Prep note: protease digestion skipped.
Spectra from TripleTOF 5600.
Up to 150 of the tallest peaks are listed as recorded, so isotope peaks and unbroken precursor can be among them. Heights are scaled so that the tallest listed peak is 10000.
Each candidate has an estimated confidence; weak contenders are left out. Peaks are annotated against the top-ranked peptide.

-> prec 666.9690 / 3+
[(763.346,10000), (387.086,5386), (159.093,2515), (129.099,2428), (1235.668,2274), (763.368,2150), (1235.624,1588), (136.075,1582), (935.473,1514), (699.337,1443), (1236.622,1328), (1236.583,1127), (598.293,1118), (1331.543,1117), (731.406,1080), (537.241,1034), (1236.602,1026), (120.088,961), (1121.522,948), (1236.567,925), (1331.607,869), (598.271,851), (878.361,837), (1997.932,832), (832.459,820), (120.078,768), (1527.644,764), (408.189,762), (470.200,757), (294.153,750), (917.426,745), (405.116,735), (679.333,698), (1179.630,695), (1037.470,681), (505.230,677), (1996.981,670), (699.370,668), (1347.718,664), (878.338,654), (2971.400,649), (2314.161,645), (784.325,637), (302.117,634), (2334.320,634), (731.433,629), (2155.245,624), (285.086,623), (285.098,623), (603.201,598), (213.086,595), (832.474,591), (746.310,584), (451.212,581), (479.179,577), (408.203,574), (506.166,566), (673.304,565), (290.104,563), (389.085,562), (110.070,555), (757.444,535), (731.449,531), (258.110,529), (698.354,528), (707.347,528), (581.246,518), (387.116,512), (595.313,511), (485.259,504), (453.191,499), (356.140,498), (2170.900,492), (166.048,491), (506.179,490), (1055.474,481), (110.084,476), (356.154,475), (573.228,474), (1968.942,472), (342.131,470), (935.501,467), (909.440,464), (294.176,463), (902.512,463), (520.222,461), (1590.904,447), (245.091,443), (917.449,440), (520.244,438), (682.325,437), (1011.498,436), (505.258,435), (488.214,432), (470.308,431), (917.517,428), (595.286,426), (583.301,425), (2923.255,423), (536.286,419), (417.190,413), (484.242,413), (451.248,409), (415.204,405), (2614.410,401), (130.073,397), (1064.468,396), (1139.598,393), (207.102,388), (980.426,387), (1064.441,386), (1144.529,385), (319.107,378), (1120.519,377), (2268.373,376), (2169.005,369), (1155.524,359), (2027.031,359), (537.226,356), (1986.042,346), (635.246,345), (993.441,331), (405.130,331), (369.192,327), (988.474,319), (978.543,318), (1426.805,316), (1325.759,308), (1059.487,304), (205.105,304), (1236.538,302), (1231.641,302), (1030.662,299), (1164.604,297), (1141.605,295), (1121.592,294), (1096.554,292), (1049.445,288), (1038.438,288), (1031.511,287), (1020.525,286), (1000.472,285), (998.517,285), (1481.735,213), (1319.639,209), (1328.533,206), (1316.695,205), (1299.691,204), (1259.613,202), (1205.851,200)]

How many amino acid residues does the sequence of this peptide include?
Its length is 16 residues.

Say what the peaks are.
[(166.048, "y1 +M(+15.99)"), (294.153, "y2 +K"), (408.189, "y3 +N"), (537.241, "y4 +E"), (763.346, "y6 +PE"), (878.361, "y7 +D"), (1064.441, "y8 +W"), (537.226, "y13^3+"), (505.230, "b4"), (731.406, "b6 +LL"), (832.459, "b7 +T"), (935.473, "b8 +C"), (1121.522, "b9 +W"), (1236.567, "b10 +D"), (917.426, "b15^2+"), (520.222, "y4-17"), (699.337, "y6-64"), (746.310, "y6-17"), (245.091, "b2-17"), (488.214, "b4-17"), (408.203, "b7-17^2+"), (917.449, "b8-18"), (342.131, "int(DPE)"), (356.140, "int(PEE)"), (405.116, "int(CWD)"), (506.166, "int(TCWD)"), (120.078, "immonium F"), (159.093, "immonium W")]

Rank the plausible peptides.
FNKDLLTCWDPEENKM(+15.99)
Estimated probability: 99%